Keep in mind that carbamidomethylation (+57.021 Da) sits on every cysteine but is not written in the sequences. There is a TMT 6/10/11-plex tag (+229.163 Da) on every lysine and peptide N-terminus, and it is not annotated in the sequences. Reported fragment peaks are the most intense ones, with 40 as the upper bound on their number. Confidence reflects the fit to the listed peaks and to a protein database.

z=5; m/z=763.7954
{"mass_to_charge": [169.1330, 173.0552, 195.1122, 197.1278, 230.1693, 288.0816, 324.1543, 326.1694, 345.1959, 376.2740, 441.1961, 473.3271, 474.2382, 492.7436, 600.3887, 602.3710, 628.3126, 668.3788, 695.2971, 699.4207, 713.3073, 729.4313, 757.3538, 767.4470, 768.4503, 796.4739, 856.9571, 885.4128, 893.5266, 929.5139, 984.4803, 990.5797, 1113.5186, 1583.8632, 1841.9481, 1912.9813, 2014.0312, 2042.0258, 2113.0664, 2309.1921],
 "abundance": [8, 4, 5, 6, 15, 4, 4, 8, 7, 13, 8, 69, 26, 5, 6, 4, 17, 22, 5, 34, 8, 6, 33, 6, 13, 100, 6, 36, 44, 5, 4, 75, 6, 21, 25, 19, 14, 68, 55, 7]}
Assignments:
- y1 +K, 376.27
- y2 +P, 473.33
- y3 +E, 602.37
- y4 +P, 699.42
- y5 +P, 796.47
- y6 +P, 893.53
- y7 +P, 990.58
- b1 +D, 345.20
- b2 +E, 474.24
- b4 +PG, 628.31
- b5 +E, 757.35
- b6 +Q, 885.41
- b7 +V, 984.48
- b8 +E, 1113.52
- b10 +LK, 1583.86
- b11++ +E, 856.96
- b12 +E, 1841.95
- b13 +A, 1912.98
- b14 +E, 2042.03
- b15 +A, 2113.07
- b17 +PV, 2309.19
- a14, 2014.03
- internal PV-CO, 169.13
- internal DG, 173.06
- internal PP, 195.11
- internal PV, 197.13
- internal PPE, 324.15
- internal PVE, 326.17
- internal PVED, 441.20
- internal ELK, 600.39
- internal ELKE, 729.43
- intact tag, 230.17
Match: DEPGEQVELKEEAEAPVEDGSQPPPPEPK
Confidence: almost certain
Calculated monoisotopic mass: 3813.9405 Da | Mass error: +0.0 ppm | Bond coverage: 21 of 28 | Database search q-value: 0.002 | Species: Homo sapiens | Order taken from the database: P3-G4, L9-K10, P16-V17, E18-Q22

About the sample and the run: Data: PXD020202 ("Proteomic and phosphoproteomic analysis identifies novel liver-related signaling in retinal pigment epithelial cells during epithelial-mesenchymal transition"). Sample origin: Homo sapiens. The sample: strain: hiPSC-derived retinal pigment epithelium (from IMR-90 fibroblast iPSCs); material: cells. The peptides come from proteins digested with trypsin. Spectrometer: Q Exactive. Fragment m/z values are singly charged equivalents where a charge could be assigned, and as recorded otherwise.